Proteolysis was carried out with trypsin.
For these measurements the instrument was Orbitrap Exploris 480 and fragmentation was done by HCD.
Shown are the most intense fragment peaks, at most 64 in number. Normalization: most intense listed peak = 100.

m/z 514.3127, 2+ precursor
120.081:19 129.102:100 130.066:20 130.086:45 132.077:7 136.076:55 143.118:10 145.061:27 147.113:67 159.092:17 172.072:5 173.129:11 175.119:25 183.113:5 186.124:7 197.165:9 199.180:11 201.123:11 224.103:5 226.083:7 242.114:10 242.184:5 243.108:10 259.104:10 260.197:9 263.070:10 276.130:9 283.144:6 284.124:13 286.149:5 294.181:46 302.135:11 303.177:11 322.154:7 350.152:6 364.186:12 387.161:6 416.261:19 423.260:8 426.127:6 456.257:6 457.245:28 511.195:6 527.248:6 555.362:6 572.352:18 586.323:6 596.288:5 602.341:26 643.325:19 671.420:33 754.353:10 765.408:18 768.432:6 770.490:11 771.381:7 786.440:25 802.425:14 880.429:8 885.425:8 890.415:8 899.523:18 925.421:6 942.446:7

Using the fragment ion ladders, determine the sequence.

Converting the precursor at m/z 514.3127 (2+) to neutral mass gives 1026.611 Da.

The y ions, taken from the C-terminus, build up from water plus a proton (19.018):
y1 147.113: +128.095 = K
y2 260.197: +113.084 = L/I
y3 423.260: +163.063 = Y
y4 586.323: +163.063 = Y
y6 786.440: +200.117 = possibly L/I + S, or T + V (order not shown)
y7 899.523: +113.083 = L/I
From the end of the y ladder to the whole peptide (MH+): 128.10 = K

b series (read from the N-terminus; start 1.007, a proton):
b2 242.184: +241.177 = possibly K + L/I (order not shown)
b(n) 768.432: +526.248 = a gap, left open
The last b ion falls 241.18 short of MH+ minus water, which corresponds to possibly K + L/I (order not shown)

From these steps alone: KL[200.117 Da]YYLK. L is written for L/I.

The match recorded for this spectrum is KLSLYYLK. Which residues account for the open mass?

200.117 Da is SL, whose residues add up to 200.116.
Whole peptide: calculated 1026.611 Da, measured 1026.611.

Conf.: 0.99
Peak identities:
129.102	y1-H2O
130.086	y1-NH3
136.076	imm. Y
147.113	y1
242.184	b2
260.197	y2
294.181	b5-H2O²⁺
364.186	int SLY
423.260	y3
527.248	int SLYY
586.323	y4
768.432	b6
786.440	y6
899.523	y7
Probable co-eluting peptide: M[Oxidation]DYWIQR, charge 2, m/z 514.24; its peaks: y1 175.119, b2 263.070, y2 303.177, y3 416.261, y4 602.341, y5 765.408, y6 880.429